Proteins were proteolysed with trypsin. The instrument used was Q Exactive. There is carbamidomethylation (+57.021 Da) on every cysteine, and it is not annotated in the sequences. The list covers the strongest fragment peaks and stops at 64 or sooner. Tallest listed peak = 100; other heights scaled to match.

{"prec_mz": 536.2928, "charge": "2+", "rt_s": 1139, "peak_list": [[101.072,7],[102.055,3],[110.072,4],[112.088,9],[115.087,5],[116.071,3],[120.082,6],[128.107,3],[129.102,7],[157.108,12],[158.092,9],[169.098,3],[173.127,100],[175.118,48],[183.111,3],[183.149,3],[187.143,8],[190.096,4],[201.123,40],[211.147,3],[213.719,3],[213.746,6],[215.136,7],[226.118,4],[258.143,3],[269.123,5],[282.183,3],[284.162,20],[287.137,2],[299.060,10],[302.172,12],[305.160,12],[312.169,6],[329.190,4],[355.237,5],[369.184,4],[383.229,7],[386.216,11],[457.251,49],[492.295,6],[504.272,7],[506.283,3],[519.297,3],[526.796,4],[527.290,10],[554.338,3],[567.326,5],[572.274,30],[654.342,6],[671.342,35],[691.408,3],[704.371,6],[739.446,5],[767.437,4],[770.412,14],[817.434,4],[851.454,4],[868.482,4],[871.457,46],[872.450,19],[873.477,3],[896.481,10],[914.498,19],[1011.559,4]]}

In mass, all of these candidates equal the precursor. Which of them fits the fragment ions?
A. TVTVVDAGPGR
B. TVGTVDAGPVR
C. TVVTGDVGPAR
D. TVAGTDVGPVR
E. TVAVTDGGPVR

TVTVVDAGPGR, labeled A.

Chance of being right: 99%
Fragment matches:
imm. R-NH3 112.088
y1-H2O 157.108
y1-NH3 158.092
a2 173.127
y1 175.118
b2-H2O 183.111
b2 201.123
int. AGP 226.118
b3-H2O 284.162
b3 302.172
y3-NH3 312.169
y3 329.190
y4-NH3 369.184
b4-H2O 383.229
y4 386.216
y5 457.251
prec-H2O^2 527.290
y6 572.274
y7 671.342
y8 770.412
y9 871.457